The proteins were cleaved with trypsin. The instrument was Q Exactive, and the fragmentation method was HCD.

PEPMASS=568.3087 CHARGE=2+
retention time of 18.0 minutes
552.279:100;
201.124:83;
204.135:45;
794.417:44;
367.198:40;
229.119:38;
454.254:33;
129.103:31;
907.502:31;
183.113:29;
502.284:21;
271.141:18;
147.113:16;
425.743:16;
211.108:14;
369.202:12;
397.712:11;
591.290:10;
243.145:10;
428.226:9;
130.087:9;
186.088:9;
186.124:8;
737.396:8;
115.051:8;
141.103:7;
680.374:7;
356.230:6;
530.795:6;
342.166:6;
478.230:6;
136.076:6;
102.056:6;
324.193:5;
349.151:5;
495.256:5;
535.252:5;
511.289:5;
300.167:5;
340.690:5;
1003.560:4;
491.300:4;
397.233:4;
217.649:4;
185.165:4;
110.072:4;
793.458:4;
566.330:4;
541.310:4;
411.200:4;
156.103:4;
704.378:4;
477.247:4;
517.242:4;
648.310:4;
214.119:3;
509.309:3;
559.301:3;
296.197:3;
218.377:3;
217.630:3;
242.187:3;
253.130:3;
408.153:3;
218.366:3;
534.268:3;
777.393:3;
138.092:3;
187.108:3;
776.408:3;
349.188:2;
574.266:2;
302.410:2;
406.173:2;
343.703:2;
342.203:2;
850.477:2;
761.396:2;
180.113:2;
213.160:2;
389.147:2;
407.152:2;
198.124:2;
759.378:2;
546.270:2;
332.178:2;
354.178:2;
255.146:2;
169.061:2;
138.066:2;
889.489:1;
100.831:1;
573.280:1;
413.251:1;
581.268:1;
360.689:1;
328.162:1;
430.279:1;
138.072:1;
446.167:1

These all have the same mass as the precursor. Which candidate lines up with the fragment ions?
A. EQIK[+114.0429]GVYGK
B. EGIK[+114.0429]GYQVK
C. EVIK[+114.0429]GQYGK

C: EVIK[+114.0429]GQYGK.

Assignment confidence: 99%
Ions assigned: 102.06 a1 | 129.10 y1-H2O | 130.09 y1-NH3 | 136.08 imm Y | 147.11 y1 | 185.17 int(VI-CO) | 186.09 int(GQ) | 186.12 y2-H2O | 187.11 y2-NH3 | 201.12 a2 | 204.14 y2 | 211.11 b2-H2O | 213.16 int(VI) | 229.12 b2 | 300.17 int(K[+114.0429]G) | 324.19 b3-H2O | 342.20 b3 | 349.15 int(GQY) | 349.19 y3-H2O | 356.23 int(IK[+114.0429]) | 367.20 y3 | 397.71 y6++ | 406.17 int(GQYG) | 413.25 int(IK[+114.0429]G) | 428.23 int(K[+114.0429]GQ) | 454.25 y7++ | 477.25 y4-H2O | 478.23 y4-NH3 | 495.26 y4 | 535.25 y5-NH3 | 541.31 int(IK[+114.0429]GQ) | 552.28 y5 | 559.30 precursor-H2O++ | 566.33 b4-H2O | 591.29 int(K[+114.0429]GQY) | 777.39 y6-NH3 | 794.42 y6 | 907.50 y7